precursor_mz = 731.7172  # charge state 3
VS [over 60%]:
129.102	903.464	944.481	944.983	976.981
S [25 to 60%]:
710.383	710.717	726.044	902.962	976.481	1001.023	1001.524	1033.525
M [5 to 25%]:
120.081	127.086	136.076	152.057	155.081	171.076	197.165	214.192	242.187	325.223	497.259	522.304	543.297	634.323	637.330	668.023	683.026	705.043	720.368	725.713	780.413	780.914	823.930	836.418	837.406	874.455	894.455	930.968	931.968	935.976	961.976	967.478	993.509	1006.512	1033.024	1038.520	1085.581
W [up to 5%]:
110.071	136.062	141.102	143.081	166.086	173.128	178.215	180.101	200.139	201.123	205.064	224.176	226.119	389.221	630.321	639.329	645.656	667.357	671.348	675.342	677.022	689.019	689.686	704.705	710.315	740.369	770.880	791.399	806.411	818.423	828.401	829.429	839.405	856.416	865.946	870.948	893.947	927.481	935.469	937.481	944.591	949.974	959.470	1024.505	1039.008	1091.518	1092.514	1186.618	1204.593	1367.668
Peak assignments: 120.081 (immonium F), 166.086 (y1), 214.192 (a2), 224.176 (b2-H2O), 242.187 (b2), 325.223 (b3-CH4SO), 389.221 (b3), 497.259 (y8++), 522.304 (y4), 543.297 (b10++), 634.323 (b6), 637.330 (y5), 675.342 (y11++), 689.019 (y18+++), 710.383 (precursor-CH4SO+++), 710.717 (precursor-CH4SO+++ iso1), 725.713 (precursor-H2O+++), 726.044 (precursor-NH3+++), 780.413 (y13++), 780.914 (y13++ iso1), 823.930 (y14++), 836.418 (b15++), 837.406 (y7), 865.946 (y15-NH3++), 874.455 (y15++), 893.947 (y16-H2O++), 894.455 (y16-NH3++), 902.962 (y16++), 903.464 (y16++ iso1), 944.481 (y17-CH4SO++), 944.983 (y17-CH4SO++ iso1), 967.478 (y17-H2O++), 976.481 (y17++), 976.981 (y17++ iso1), 993.509 (y8), 1001.023 (y18-CH4SO++), 1001.524 (y18-CH4SO++ iso1), 1024.505 (y18-NH3++), 1033.024 (y18++), 1033.525 (y18++ iso1), 1091.518 (y9-NH3), 1092.514 (y9-NH3 iso1), 1204.593 (y10-NH3)
Peptide call: KIM[Oxidation]GTSPLQIDRAEDRSIF
Confidence in the match: near certain, 99%
Runners-up: none in contention
Matched intensity: 73% | Bonds covered: 13 of 18 | From protein: Carbamoyl-phosphate synthase [ammonia], mitochondrial (CPS1, P31327) | Neutral mass: 2192.130 Da

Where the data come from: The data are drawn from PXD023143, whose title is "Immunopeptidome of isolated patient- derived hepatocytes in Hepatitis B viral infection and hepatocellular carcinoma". Species: Homo sapiens. Conditions of this sample: extract: HLA-I bound peptides (immunoprecipitation). Proteolytic digestion was not part of the sample preparation. Instrument and fragmentation method: Orbitrap Fusion Lumos, HCD.